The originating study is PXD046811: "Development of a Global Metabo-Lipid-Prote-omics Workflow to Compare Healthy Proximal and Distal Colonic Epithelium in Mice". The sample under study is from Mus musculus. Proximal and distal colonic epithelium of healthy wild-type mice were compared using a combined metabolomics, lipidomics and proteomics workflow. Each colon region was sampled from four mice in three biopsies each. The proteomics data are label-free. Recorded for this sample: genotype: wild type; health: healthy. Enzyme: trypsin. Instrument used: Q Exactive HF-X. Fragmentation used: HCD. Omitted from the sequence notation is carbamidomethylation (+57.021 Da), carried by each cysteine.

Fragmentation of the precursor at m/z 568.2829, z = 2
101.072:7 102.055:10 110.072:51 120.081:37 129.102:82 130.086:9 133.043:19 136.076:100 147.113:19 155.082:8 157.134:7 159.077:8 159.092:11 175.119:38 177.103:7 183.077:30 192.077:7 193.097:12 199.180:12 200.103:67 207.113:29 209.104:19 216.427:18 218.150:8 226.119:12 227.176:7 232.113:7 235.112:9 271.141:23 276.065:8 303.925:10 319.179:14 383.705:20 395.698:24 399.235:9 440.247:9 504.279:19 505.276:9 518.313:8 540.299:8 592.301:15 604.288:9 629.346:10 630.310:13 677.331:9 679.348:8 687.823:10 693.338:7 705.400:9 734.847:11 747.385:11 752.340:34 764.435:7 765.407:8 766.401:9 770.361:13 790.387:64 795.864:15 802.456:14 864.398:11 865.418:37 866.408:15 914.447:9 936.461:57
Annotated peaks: 147.113 (y1 +K), 218.150 (y2 +A), 505.276 (y4 +WT), 752.340 (y6 +CS), 865.418 (y7 +L), 936.461 (y8 +A), 200.103 (b2 +AQ), 271.141 (b3 +A), 129.102 (y1-H2O), 130.086 (y1-NH3), 183.077 (b2-NH3), 101.072 (imm(Q)), 133.043 (imm(C(cam))), 159.092 (imm(W))
Peptide call: AQALCSWTAK
Assignment confidence: 99%
Mods: only the fixed ones | Formula: C49H78N14O15S | Share of listed intensity explained: 34% | Bonds covered: 6 of 9 | Measured neutral mass: 1134.551 Da | Order not shown by the fragments: A1-Q2, C5-S6, W7-T8